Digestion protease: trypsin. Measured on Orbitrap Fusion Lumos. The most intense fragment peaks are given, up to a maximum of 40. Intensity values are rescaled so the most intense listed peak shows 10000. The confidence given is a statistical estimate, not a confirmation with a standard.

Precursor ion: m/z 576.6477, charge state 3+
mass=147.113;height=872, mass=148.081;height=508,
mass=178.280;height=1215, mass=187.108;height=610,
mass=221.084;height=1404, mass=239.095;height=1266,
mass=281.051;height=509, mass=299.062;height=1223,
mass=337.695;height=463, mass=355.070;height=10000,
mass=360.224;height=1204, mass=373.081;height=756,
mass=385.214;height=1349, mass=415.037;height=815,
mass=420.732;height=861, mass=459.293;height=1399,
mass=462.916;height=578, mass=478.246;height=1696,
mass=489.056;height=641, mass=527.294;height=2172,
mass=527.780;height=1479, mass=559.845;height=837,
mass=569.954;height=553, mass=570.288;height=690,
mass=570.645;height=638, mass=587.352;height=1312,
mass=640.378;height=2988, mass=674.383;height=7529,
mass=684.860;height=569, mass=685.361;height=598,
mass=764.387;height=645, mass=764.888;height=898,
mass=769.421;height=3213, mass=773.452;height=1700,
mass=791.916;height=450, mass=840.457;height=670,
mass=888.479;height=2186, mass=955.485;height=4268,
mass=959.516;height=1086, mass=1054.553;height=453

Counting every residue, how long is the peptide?
16 amino acid residues.

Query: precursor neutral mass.
The neutral mass is 1726.921 Da, from (m/z − 1.00728) × 3.

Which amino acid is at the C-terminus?
Lysine, i.e. K.

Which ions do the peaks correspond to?
y1 = 147.113 | internal-VS = 187.108 | y6^2+ = 337.695 | y3 = 360.224 | b7^2+ = 385.214 | b8^2+ = 420.732 | y4 = 459.293 | b9^2+ = 478.246 | b5 = 527.294 | b10^2+ = 527.780 | parent-18^3+ = 570.645 | y5 = 587.352 | b6 = 640.378 | y6 = 674.383 | b13^2+ = 684.860 | b13^2+ isotope = 685.361 | b7 = 769.421 | y7 = 773.452 | b8 = 840.457 | y8 = 888.479 | b9 = 955.485 | y9 = 959.516 | b10 = 1054.553

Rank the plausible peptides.
1) RIAEGLEADVSQVNVK | 99%

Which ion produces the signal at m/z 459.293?
At m/z 459.293: y4, corresponding to the last 4 residues (VNVK), charge 1+.

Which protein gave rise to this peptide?
2-C-methyl-D-erythritol 2,4-cyclodiphosphate synthase (ispF, Q06756), residues 116 to 131.

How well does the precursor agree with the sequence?
Error -0.1 ppm vs. calculated m/z 576.6477.

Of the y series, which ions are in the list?
y1, y3, y4, y5, y6, y7, y8 and y9.